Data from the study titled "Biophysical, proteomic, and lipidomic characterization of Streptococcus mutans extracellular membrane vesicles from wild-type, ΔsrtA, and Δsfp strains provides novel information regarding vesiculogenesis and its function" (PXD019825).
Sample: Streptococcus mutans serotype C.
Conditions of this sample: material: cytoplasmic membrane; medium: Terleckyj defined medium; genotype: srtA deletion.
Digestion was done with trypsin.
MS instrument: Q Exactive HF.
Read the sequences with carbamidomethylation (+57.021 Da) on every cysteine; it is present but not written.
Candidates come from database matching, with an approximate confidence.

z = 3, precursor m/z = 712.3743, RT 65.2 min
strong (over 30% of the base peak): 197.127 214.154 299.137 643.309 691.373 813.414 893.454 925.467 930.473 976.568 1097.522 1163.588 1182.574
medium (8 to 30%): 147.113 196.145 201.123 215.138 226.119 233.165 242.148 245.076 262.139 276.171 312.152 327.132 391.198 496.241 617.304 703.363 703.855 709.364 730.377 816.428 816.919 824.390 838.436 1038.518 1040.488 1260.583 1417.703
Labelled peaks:
* 147.113 = y1
* 262.139 = y2
* 1417.703 = y12
* 709.364 = y12²⁺
* 816.428 = y14²⁺
* 930.473 = y16²⁺
* 276.171 = b2
* 391.198 = b3
Assignment: FKDITLPIRPQEFSNSDK
Confidence: 90%
Alternative assignments: n/a
Mods: none | Elemental formula: C96H151N25O30 | Precursor error: -2.2 ppm | Matched intensity: 16% | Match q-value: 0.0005 | Source protein: Phosphoribosylformylglycinamidine synthase (IGS65_007835, A0AAX1K1G7) | Species: Streptococcus mutans | Neutral mass: 2134.101 Da | Residues whose order the peaks leave open: F1-K2, T5-L6, P7-S16